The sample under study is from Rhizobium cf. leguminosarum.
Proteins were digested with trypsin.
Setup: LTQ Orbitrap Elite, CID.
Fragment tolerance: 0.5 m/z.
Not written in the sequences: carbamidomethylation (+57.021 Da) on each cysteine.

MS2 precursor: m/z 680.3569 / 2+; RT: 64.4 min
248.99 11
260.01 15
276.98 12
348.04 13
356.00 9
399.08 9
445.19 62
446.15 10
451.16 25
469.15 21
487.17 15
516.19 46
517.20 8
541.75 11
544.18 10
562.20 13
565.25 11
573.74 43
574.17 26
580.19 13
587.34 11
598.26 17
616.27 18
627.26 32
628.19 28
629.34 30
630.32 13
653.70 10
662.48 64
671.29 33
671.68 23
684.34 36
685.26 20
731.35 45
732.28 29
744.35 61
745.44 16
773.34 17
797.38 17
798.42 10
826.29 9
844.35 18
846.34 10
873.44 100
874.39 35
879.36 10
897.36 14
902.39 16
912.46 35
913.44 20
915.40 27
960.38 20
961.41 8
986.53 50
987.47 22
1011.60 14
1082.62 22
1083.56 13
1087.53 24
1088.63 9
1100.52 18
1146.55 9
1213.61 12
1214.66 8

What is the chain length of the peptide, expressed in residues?
14 residues long.

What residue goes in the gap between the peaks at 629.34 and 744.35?
The step is 115.01; aspartate (D) has residue mass 115.03 and matches it.

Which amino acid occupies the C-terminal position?
It is lysine (K).

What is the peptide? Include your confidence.
- AGGSTLEDIAGQLK, probability 0.99

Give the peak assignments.
260.01 → y2
445.19 → y4
446.15 → y4 M+1
469.15 → b6-H2O
487.17 → b6
516.19 → y5
517.20 → y5 M+1
598.26 → b7-H2O
616.27 → b7
629.34 → y6
630.32 → y6 M+1
671.29 → precursor-H2O^2
731.35 → b8
744.35 → y7
745.44 → y7 M+1
826.29 → b9-H2O
844.35 → b9
873.44 → y8
874.39 → y8 M+1
897.36 → b10-H2O
915.40 → b10
986.53 → y9
987.47 → y9 M+1
1087.53 → y10
1088.63 → y10 M+1
1100.52 → b12
1213.61 → b13 or y12-H2O

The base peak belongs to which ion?
It is y8 at m/z 873.44: the last 8 residues (EDIAGQLK), charge 1+.

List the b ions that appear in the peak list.
b6, b7, b8, b9, b10 and b12.

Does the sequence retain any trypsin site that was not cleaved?
No missed sites.